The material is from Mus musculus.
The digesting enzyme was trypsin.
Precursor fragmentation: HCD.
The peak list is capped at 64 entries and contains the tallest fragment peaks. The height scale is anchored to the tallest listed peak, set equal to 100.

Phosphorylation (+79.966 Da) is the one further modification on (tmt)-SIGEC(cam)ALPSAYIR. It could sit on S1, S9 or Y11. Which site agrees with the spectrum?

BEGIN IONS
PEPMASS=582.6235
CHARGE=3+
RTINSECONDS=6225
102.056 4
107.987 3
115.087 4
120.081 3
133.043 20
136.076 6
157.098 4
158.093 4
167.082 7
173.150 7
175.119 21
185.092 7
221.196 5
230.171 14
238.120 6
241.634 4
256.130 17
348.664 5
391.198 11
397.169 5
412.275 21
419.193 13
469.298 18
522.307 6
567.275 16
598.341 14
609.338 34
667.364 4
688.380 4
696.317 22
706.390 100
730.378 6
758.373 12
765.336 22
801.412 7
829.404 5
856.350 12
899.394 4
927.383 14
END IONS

y5 at 609.338, b4 at 696.317 and y6 at 706.390 can be matched with the modification on S1, but not with it on S9. y5 at 609.338, b4 at 696.317 and y6 at 706.390 can be explained by S1 but not by Y11. site: S1 | peptide: (tmt)-S(ph)IGEC(cam)ALPSAYIR.

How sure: very high, 99%
Identified fragments:
  175.119 y1
  522.307 y4
  609.338 y5
  706.390 y6
  397.169 b1
  567.275 b3
  696.317 b4
  856.350 b5
  927.383 b6
  158.093 y1-NH3
  688.380 y6-H2O
  412.275 b2-H3PO4
  469.298 b3-H3PO4
  598.341 b4-H3PO4
  758.373 b5-H3PO4
  829.404 b6-H3PO4
  899.394 a6
  157.098 int. PS-CO
  167.082 int. PS-H2O
  185.092 int. PS
  238.120 int. PSA-H2O
  256.130 int. PSA
  419.193 int. PSAY
  102.056 immonium E
  133.043 immonium C(cam)
  136.076 immonium Y
  230.171 intact tag